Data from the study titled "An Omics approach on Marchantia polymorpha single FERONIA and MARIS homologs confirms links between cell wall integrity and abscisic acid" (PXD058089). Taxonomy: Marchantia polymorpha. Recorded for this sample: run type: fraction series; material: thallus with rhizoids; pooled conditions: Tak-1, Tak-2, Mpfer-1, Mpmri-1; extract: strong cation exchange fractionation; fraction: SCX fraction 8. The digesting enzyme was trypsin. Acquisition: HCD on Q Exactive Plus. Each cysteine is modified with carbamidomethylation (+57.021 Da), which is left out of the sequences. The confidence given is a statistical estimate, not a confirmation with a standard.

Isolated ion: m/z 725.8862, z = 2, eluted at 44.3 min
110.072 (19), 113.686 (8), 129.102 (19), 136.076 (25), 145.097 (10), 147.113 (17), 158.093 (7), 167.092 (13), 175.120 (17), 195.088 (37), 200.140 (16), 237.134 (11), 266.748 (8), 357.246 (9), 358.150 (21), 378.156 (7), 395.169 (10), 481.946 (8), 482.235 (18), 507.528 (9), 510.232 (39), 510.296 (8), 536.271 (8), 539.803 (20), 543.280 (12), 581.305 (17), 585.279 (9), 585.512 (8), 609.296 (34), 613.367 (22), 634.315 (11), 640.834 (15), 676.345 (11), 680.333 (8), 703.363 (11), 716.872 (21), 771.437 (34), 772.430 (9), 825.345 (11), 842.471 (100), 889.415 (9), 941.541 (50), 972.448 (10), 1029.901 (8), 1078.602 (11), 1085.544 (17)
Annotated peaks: y1 +R at 175.120, y5 at 613.367, y7 +GT at 771.437, y8 +A at 842.471, y9 +V at 941.541, y10 +H at 1078.602, y10^2 at 539.803, y12^2 +SD at 640.834, y13^2 +A at 676.345, b5 at 510.232, b6 +V at 609.296, b7 +A at 680.333, y1-NH3 at 158.093, a5 at 482.235, a6 at 581.305, precursor-H2O^2 at 716.872, internal HV at 237.134, immonium H at 110.072
Assignment: VASDHVAGTPEVLR
Match probability: 99%
Chemical formula: C62H103N19O21 | Theoretical neutral mass: 1449.7576 Da | Precursor mass error: +0.2 ppm | Explained intensity: 57% | Cleavages seen: 8 of 13 | Source protein: RanBP2-type domain-containing protein (AXG93_115s1750, A0A176W657) | Organism: Marchantia polymorpha